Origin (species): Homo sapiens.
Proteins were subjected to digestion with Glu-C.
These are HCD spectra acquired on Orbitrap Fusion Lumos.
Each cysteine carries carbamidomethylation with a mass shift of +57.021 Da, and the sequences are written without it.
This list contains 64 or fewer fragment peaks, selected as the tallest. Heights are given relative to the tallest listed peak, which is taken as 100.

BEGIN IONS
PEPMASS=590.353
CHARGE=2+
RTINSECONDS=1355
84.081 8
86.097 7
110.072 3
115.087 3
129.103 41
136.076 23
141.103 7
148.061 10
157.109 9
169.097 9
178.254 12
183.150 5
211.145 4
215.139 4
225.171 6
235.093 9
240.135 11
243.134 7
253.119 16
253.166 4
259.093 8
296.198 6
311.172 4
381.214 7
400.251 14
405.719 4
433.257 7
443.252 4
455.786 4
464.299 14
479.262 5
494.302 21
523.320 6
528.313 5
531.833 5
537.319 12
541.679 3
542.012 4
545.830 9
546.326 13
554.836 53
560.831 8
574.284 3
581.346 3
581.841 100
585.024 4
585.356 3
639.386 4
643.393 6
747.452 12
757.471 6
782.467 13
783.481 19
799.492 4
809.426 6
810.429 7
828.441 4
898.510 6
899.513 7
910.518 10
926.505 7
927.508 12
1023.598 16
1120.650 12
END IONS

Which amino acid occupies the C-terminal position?
Residue: alanine (A).

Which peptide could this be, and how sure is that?
RLYPLRKYA
Estimated probability: 0.99

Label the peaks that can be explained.
ion	m/z
parent-NH3 2+	581.841
imm. Y	136.076
y2	253.119
y8	1023.598
b7 2+	464.299
b6 2+	400.251
b6-NH3	782.467
y4	537.319
y6	747.452
y7	910.518
b8 2+	545.830
imm. K-NH3	84.081
y3	381.214
b3	433.257
imm. L/I	86.097
b5	643.393
internal PL-CO	183.150
b6	799.492
b2-NH3	253.166
internal PL	211.145
b7-NH3 2+	455.786
parent-H2O 2+	581.346